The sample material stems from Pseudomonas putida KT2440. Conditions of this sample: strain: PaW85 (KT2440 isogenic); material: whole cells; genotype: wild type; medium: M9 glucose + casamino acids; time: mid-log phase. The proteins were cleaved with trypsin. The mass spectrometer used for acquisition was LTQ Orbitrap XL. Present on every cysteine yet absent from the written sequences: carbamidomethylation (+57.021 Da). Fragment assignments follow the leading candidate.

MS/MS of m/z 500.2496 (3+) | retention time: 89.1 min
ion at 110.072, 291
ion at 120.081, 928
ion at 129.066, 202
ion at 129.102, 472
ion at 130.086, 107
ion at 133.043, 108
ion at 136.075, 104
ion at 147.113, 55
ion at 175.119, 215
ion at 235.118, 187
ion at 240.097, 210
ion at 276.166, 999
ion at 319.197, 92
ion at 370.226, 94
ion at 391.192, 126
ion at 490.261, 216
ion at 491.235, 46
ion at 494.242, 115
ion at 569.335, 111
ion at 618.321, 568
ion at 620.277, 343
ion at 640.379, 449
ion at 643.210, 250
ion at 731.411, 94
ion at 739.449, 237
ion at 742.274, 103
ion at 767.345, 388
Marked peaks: {"y1 +K": 147.113, "y3 +TA": 319.197, "y5 +HL": 569.335, "y6 +A": 640.379, "y7 +V": 739.449, "y7(2+)": 370.226, "y1-H2O": 129.102, "y1-NH3": 130.086, "y5-H2O(2+)": 276.166, "b2-NH3": 240.097, "b5-H2O": 643.210, "b6-H2O": 742.274, "prec-H2O(3+)": 494.242, "immonium H": 110.072, "immonium C(cam)": 133.043}
Ranked matches:
#1 QQCEDVVAHLTAK	good
Modifications: only the fixed ones | Formula: C62H103N19O22S | Calculated mass: 1497.7246 Da | Error: +1.6 ppm | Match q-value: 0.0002 | From protein: ATP-dependent RNA helicase, specific for 23S rRNA (dbpA, Q88D75) | Protein positions: 255-267 | Neutral mass: 1497.727 Da | Order taken from the database: Q1-V6, H9-L10, T11-A12